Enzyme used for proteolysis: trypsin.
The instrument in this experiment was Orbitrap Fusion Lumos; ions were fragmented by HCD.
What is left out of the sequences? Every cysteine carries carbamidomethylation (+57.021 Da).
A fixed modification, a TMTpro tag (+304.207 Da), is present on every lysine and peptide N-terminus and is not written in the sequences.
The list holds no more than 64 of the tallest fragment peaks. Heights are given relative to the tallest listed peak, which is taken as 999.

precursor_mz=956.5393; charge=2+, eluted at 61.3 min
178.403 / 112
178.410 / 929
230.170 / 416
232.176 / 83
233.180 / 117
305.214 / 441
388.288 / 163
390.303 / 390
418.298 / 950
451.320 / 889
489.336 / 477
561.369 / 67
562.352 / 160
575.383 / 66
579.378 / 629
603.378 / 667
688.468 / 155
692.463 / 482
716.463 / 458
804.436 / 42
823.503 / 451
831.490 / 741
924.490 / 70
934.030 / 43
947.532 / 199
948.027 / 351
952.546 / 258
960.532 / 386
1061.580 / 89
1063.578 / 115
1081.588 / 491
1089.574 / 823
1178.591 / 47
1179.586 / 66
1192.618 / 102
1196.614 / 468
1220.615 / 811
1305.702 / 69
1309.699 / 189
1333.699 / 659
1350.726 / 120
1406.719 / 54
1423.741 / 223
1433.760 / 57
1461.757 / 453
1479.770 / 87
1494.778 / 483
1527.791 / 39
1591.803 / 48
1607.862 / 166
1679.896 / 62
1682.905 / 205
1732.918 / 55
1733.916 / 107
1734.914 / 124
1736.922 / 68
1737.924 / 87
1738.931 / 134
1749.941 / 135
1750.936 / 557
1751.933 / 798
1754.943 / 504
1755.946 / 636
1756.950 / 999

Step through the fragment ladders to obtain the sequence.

The precursor ion at m/z 956.5393 carries charge 2+, so its neutral mass is 1911.064 Da.

The y series goes from the C-terminus, and its starting value is water plus a proton (19.018):
y1 451.320: +432.302 = K(+304.21)
y2 579.378: +128.058 = Q
y3 692.463: +113.085 = L/I
y4 823.503: +131.040 = M
y5 952.546: +129.043 = E
y6 1081.588: +129.042 = E
y7 1196.614: +115.026 = D
y8 1309.699: +113.085 = L/I
y9 1423.741: +114.042 = N
y10 1494.778: +71.037 = A
What is left from the last y ion to MH+: 417.29 = L/I with the terminal +304.21

b series, N-terminal end first, starting from the mass of a proton (1.007):
b1 418.298: +417.291 = L/I with the terminal +304.21
b2 489.336: +71.038 = A
b3 603.378: +114.042 = N
b4 716.463: +113.085 = L/I
b5 831.490: +115.027 = D
b6 960.532: +129.042 = E
b7 1089.574: +129.042 = E
b8 1220.615: +131.041 = M
b9 1333.699: +113.084 = L/I
b10 1461.757: +128.058 = Q
Between the last b ion and the whole peptide (MH+ - H2O): 432.30 = K(+304.21)

This spectrum was matched to LANIDEEMLQK, which has a computed mass of 1911.063 Da. The mass differences alone cannot distinguish L from I.

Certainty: firm, 99%
Ion assignments: 305.21 (intact tag), 390.30 (a1+), 418.30 (b1+), 451.32 (y1+), 489.34 (b2+), 561.37 (y2-H2O+), 562.35 (y2-NH3+), 575.38 (a3+), 579.38 (y2+), 603.38 (b3+), 688.47 (a4+), 692.46 (y3+), 716.46 (b4+), 823.50 (y4+), 831.49 (b5+), 947.53 (p-H2O++), 948.03 (p-NH3++), 952.55 (y5+), 960.53 (b6+), 1061.58 (a7+), 1063.58 (y6-H2O+), 1081.59 (y6+), 1089.57 (b7+), 1179.59 (y7-NH3+), 1192.62 (a8+), 1196.61 (y7+), 1220.62 (b8+), 1305.70 (a9+), 1309.70 (y8+), 1333.70 (b9+), 1406.72 (y9-NH3+), 1423.74 (y9+), 1433.76 (a10+), 1461.76 (b10+), 1494.78 (y10+)